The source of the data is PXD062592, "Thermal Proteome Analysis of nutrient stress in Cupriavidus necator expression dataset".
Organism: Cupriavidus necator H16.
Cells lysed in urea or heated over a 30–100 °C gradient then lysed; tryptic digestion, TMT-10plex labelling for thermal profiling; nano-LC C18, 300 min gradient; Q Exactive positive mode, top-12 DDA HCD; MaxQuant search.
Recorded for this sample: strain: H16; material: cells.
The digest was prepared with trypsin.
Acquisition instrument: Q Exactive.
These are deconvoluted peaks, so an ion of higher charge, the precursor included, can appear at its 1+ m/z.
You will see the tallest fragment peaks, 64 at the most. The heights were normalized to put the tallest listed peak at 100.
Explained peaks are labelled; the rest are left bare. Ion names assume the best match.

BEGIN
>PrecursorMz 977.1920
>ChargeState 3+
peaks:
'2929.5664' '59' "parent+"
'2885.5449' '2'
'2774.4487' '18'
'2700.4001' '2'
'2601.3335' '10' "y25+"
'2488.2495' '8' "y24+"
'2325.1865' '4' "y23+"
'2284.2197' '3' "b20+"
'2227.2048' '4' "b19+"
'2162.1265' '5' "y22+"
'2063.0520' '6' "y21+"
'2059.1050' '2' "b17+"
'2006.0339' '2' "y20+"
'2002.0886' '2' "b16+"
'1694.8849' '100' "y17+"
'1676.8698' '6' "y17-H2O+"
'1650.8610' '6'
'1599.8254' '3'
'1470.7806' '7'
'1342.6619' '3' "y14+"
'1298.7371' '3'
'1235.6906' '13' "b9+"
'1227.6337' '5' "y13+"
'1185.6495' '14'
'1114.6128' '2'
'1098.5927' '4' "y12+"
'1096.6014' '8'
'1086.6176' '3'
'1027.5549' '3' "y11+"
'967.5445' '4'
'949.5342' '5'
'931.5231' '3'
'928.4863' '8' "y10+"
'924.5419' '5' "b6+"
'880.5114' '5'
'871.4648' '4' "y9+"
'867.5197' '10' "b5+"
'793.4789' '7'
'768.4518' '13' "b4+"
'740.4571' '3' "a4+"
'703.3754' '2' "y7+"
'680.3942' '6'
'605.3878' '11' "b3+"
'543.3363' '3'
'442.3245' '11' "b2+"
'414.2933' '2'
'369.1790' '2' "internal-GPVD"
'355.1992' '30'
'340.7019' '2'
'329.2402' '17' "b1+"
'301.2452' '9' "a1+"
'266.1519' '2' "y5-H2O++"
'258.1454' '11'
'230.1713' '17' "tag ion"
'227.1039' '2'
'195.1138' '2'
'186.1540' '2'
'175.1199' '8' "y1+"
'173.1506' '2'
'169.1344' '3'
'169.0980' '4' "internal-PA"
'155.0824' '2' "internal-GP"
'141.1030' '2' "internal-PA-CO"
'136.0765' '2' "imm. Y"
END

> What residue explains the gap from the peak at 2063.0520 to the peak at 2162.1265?
Taking the difference yields 99.0745, in agreement with valine (V), residue mass 99.0684.

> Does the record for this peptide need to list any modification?
Yes, record a TMT 6/10/11-plex tag on the N-terminus.

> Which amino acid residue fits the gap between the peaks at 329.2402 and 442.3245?
For a gap of 113.0843, the match is leucine or isoleucine (L/I), with residue mass 113.0841.

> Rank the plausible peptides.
{"[TMT6plex]-VIYYVGPVDPVRDEAVGPAGPTTATR": 0.99}

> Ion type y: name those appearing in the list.
y1, y7, y9, y10, y11, y12, y13, y14, y17, y20, y21, y22, y23, y24 and y25.

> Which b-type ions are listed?
b1, b2, b3, b4, b5, b6, b9, b16, b17, b19 and b20.